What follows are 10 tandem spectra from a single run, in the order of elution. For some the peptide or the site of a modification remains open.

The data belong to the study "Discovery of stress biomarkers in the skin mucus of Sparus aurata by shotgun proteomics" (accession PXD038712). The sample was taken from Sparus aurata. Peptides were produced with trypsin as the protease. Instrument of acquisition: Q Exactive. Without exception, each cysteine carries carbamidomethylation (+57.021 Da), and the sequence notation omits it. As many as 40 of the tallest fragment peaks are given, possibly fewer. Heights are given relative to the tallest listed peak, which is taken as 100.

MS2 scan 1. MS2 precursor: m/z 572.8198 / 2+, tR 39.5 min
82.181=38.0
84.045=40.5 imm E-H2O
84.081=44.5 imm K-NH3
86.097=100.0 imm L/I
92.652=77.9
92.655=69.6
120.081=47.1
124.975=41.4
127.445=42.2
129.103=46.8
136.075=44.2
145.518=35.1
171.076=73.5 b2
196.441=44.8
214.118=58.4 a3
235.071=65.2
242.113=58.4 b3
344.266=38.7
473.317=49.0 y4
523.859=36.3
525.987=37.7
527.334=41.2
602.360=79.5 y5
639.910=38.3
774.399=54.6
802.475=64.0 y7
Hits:
1. (ac)-AGATSLEAVKR | almost certain
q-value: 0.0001

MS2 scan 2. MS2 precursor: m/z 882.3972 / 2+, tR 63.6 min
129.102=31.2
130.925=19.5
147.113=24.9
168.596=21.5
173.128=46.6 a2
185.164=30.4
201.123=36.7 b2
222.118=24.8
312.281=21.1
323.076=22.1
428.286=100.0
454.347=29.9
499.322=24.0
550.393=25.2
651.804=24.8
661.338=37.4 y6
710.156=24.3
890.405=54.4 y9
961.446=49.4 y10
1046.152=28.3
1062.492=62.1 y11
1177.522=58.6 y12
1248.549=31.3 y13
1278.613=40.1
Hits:
1. SIADEADTAGGDFAGPNR | highly likely
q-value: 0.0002

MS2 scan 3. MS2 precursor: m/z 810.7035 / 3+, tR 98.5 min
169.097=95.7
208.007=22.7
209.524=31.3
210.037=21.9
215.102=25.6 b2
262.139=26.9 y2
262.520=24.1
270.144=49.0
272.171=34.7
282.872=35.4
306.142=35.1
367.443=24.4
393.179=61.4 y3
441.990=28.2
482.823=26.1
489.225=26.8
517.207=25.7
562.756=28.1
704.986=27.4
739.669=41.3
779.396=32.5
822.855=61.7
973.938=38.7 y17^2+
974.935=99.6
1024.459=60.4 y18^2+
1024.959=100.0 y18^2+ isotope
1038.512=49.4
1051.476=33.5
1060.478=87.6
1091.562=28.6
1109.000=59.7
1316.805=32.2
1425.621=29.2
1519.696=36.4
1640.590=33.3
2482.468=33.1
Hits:
1. VDPATGFVTGGNRFNCGTWMDK | about even

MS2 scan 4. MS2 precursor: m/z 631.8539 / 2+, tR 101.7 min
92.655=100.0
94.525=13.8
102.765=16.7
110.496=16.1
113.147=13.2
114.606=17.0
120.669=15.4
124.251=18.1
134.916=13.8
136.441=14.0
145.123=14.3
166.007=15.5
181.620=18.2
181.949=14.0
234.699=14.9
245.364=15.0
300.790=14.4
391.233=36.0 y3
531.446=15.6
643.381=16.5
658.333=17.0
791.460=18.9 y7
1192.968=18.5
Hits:
1. TEQLSISIPFK | about even

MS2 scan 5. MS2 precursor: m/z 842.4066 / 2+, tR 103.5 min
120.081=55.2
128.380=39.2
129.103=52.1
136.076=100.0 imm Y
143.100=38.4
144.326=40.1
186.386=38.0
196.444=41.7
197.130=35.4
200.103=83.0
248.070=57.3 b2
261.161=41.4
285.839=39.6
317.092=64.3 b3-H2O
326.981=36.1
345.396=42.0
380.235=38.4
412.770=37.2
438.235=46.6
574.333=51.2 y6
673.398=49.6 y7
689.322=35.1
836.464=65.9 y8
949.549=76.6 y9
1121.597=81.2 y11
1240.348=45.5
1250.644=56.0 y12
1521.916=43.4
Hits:
1. CSSVEGDLYVLTGAGR | highly likely
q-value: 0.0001

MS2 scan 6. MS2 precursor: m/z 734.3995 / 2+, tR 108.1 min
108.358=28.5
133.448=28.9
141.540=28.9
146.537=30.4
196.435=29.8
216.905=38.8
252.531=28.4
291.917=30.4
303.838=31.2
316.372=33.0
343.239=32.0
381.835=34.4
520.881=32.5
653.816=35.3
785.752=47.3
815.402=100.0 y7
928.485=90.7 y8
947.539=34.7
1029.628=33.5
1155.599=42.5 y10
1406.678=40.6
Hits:
1. AIQNLISSGVFYR | highly likely
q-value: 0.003

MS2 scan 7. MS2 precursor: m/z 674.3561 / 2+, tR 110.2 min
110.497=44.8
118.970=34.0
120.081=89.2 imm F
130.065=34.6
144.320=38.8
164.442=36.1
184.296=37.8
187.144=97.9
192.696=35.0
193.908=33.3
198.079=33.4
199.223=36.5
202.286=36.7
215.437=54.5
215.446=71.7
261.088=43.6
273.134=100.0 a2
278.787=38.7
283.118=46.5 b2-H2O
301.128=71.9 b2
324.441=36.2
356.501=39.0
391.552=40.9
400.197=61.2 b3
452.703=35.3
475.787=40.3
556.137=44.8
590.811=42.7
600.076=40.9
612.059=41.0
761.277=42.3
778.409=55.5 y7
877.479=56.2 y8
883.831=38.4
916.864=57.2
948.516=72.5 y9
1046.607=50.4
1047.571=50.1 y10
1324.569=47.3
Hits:
1. NWVAVGLFEQGK | highly likely
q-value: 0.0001

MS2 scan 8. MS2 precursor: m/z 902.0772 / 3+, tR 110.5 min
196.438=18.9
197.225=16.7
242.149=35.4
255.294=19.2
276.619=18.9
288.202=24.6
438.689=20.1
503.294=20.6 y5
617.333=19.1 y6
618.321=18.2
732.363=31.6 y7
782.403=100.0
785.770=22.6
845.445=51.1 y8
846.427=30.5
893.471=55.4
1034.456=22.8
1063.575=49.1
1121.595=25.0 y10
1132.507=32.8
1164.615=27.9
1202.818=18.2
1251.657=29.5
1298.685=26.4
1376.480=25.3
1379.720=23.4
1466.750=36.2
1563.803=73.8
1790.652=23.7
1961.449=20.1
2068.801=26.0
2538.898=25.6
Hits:
1. NPFQQNM(ox)LSMSECYILDNGGNKK | about even
2. NPFQQNMLSM(ox)SECYILDNGGNKK | less likely
The peaks do not settle the modification site.
Probably mixed in: AAVPSGASTGIYEALELR (2+, m/z 902.98): 242.149 is b3, 288.202 is y2, 893.471 is y7, 1063.575 is y9, 1251.657 is y11, 1379.720 is y13, 1466.750 is y14, 1563.803 is y15

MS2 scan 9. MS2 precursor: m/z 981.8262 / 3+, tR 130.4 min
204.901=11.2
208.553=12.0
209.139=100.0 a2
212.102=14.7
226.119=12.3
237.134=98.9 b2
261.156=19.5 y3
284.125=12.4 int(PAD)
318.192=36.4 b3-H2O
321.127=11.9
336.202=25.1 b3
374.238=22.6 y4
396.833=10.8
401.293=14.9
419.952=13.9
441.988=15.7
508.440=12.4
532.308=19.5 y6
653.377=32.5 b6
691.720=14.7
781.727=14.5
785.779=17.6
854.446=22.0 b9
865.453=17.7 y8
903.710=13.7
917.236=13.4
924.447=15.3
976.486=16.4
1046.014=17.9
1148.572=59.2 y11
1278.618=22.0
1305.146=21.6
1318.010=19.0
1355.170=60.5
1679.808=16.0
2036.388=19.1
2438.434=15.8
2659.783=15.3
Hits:
1. HVVGFLGGSPSQVSEGKEPADFWSALGGK | highly likely
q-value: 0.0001

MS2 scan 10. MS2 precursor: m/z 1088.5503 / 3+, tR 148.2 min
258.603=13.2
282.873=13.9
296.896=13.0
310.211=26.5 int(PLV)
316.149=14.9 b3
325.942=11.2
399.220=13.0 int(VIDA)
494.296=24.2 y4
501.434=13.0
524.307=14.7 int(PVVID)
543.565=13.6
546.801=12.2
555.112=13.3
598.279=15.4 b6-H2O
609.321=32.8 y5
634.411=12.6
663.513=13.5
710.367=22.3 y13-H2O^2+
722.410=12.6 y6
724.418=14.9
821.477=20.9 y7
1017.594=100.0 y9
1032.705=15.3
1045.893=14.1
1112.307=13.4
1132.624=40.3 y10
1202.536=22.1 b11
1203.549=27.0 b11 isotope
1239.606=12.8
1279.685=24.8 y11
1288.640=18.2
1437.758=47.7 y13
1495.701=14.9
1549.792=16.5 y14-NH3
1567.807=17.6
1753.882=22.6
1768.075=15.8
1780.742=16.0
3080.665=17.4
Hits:
1. TDVNSVTNWNAPLVWEGTFDPVVIDAIYK | highly likely
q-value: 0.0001